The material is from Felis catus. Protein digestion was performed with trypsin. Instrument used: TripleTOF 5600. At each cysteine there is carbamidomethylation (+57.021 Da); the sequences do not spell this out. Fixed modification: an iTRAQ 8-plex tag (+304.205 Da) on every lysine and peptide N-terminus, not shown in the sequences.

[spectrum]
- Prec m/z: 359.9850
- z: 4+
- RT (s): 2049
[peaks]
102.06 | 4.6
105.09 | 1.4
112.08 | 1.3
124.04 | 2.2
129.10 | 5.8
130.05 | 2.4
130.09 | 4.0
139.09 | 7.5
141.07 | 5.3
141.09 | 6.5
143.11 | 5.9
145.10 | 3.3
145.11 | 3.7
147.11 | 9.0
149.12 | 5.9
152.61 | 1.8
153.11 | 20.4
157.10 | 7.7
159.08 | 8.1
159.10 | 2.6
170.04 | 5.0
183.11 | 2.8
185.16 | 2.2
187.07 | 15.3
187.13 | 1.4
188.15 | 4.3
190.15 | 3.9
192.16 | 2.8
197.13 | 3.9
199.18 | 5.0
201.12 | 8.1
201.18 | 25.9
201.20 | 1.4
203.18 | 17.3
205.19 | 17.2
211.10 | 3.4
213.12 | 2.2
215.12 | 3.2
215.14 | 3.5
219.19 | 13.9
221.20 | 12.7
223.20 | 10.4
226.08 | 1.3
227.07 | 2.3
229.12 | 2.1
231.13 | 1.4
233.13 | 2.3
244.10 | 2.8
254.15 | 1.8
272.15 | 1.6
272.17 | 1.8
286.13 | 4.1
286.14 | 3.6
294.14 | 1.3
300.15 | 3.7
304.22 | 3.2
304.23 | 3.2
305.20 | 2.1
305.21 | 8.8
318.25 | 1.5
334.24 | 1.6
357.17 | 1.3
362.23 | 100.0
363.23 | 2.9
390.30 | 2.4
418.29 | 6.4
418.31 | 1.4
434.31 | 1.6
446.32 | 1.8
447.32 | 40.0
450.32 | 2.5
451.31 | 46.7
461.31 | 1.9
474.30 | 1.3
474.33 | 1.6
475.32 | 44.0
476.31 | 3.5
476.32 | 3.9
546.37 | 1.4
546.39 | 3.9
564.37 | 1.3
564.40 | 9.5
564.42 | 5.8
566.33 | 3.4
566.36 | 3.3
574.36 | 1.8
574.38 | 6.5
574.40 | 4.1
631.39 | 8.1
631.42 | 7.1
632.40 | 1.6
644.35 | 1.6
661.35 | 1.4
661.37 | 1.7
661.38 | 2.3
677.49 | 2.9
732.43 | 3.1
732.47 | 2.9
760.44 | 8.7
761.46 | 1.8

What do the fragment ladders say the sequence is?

For the precursor at m/z 359.9850 in charge state 4+, the neutral mass is 1435.911 Da.

Start at 19.018 (water plus a proton) and follow the y series from the C-terminus:
y1 451.31: +432.29 = K(+304.21)
y2 564.40: +113.09 = L/I
y3 677.49: +113.09 = L/I
MH+ exceeds the last y ion by 759.43, corresponding to an unread stretch

b ladder from the N-terminus, baseline proton = 1.007:
b1 362.23: +361.22 = G with the terminal +304.21
b2 475.32: +113.09 = L/I
b3 574.38: +99.06 = V
b? 760.44: +186.06 = tentatively W, or A + D, or E + G, order unknown
From the last b ion to the whole peptide (MH+ - H2O): 658.47 = an unread stretch

Putting the steps together: GLV{186.06}LLK. This is not a full sequence. L is written for L/I.

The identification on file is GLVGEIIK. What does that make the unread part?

GE weighs 186.064, for the gap of 186.06.
Calculated mass 1435.922 Da; observed 1435.911 Da.

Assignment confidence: near certain
Annotated peaks: b1 at 362.23; y1 at 451.31; b2 at 475.32; a2 at 447.32; internal-GE at 187.07; y2 at 564.40; b5 at 760.44; internal-GE-CO at 159.08; internal-VG at 157.10; b3 at 574.38; internal-VG-CO at 129.10; imm E at 102.06; a3 at 546.39; y3 at 677.49; a1 at 334.24